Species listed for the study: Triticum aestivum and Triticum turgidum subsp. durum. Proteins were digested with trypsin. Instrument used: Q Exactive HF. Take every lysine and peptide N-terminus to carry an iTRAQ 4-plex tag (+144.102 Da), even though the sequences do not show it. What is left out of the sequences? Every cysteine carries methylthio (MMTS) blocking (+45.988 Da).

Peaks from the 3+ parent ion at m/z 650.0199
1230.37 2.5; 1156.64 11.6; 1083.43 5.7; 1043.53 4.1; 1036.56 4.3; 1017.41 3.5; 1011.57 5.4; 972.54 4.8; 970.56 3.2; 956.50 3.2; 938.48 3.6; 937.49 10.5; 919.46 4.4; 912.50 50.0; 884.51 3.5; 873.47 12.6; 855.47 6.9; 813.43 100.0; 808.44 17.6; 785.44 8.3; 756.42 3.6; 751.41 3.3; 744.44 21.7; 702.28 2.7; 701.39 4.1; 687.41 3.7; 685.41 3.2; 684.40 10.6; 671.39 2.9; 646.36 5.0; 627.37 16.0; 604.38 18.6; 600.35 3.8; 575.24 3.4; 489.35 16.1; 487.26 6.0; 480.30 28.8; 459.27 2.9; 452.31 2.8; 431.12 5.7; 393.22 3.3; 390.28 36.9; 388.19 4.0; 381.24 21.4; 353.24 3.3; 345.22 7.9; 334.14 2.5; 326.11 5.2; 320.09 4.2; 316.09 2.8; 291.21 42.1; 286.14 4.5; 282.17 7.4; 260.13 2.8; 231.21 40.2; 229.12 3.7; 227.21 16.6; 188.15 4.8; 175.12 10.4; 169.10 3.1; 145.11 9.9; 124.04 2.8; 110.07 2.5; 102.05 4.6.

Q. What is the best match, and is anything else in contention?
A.
1. HVVFGEVVEGM[Oxidation]DVVK | confident, 99%

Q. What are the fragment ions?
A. 291.21 is y1; 390.28 is y2; 489.35 is y3; 604.38 is y4; 751.41 is y5; 808.44 is y6; 937.49 is y7; 282.17 is b1; 381.24 is b2; 480.30 is b3; 627.37 is b4; 684.40 is b5; 813.43 is b6; 912.50 is b7; 1011.57 is b8; 687.41 is y5-CH4SO; 744.44 is y6-CH4SO; 873.47 is y7-CH4SO; 919.46 is y7-H2O; 972.54 is y8-CH4SO; 353.24 is a2; 452.31 is a3; 785.44 is a6; 884.51 is a7; 229.12 is int EV; 286.14 is int GEV; 320.09 is int GM[Oxidation]D; 334.14 is int FGE; 102.05 is Imm-E; 110.07 is Imm-H; 145.11 is cleaved tag